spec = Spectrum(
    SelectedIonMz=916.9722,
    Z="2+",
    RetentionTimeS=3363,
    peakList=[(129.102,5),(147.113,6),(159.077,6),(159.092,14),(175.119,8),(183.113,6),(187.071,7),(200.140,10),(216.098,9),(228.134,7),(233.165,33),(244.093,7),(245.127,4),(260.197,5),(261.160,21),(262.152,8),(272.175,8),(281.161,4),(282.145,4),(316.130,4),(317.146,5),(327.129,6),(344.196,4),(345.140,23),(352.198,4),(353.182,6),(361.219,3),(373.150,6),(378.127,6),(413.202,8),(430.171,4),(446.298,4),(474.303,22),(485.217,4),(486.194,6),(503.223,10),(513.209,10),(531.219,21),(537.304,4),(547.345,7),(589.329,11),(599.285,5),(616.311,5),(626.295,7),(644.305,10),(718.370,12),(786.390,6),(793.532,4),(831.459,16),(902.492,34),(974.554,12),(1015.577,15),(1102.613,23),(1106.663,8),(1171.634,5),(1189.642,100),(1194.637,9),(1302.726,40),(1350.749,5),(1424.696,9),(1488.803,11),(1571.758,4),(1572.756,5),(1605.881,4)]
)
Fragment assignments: 175.119 y1, 262.152 y2, 361.219 y3, 474.303 y4, 589.329 y5, 718.370 y6, 831.459 y7, 902.492 y8, 1015.577 y9, 1102.613 y10, 1189.642 y11, 1302.726 y12, 1488.803 y13, 159.077 b2, 216.098 b3, 345.140 b4, 531.219 b5, 644.305 b6, 245.127 y2-NH3, 344.196 y3-NH3, 1171.634 y11-H2O, 327.129 b4-H2O, 513.209 b5-H2O, 626.295 b6-H2O, 317.146 a4, 503.223 a5, 616.311 a6, 187.071 GE internal, 244.093 GGE internal, 316.130 EW internal, 373.150 GEW internal, 430.171 GGEW internal, 159.092 immonium W
First choice: TGGEWISSLALEDLVSR [99%]
PTMs: none
Monoisotopic mass: 1831.9316 Da
Precursor error: -1.0 ppm
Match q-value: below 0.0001
Neutral mass: 1831.930 Da
Order not fixed by the main ion series: T1-G2

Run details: The enzyme used for digestion was trypsin. Data were collected on Q Exactive.